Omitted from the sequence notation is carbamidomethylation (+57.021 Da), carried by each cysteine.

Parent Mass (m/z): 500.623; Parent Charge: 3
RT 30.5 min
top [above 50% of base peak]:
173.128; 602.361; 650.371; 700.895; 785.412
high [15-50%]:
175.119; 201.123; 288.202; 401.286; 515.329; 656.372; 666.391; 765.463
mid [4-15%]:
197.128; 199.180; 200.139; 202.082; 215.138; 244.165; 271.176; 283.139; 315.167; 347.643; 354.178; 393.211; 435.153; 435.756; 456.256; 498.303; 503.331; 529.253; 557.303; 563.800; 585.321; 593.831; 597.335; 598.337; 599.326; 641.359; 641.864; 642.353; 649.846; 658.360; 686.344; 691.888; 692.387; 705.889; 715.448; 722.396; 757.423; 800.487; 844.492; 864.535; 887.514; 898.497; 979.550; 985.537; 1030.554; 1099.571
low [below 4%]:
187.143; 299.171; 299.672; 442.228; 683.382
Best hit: VTIRADEISNIIR
Est. probability: 99%
Next best: n/a
Molecular formula: C64H114N20O21
Monoisotopic mass: 1498.8467 Da
Bonds covered: 12 of 12
Residues the ladder does not order: none
Peak labels:
- a2, 173.128
- y1, 175.119
- int(TI-CO), 187.143
- int(TI-H2O), 197.128
- b2, 201.123
- int(SN), 202.082
- int(TI), 215.138
- b5++, 271.176
- y2, 288.202
- int(ISN), 315.167
- b7++, 393.211
- y3, 401.286
- int(IRAD), 456.256
- y4-NH3, 498.303
- y4, 515.329
- y10-NH3++, 585.321
- y10++, 593.831
- y5, 602.361
- y11-NH3++, 641.864
- y11++, 650.371
- b6, 656.372
- y12-H2O++, 691.888
- y12-NH3++, 692.387
- y12++, 700.895
- y6, 715.448
- a7, 757.423
- b7, 785.412
- y7, 844.492
- b8, 898.497
- b9, 985.537
- y9, 1030.554
- b10, 1099.571
Apparently also in the isolation window: TVTAM(ox)DVVYSLKR/3 at m/z 500.27, with y4 503.331, y5 666.391, y6 765.463, y8 979.550

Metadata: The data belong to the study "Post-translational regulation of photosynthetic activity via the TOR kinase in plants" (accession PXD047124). Biological source: Nicotiana benthamiana. Sample conditions: material: leaf. The proteins had been digested by trypsin. Mass spectrometer Q Exactive, fragmentation HCD.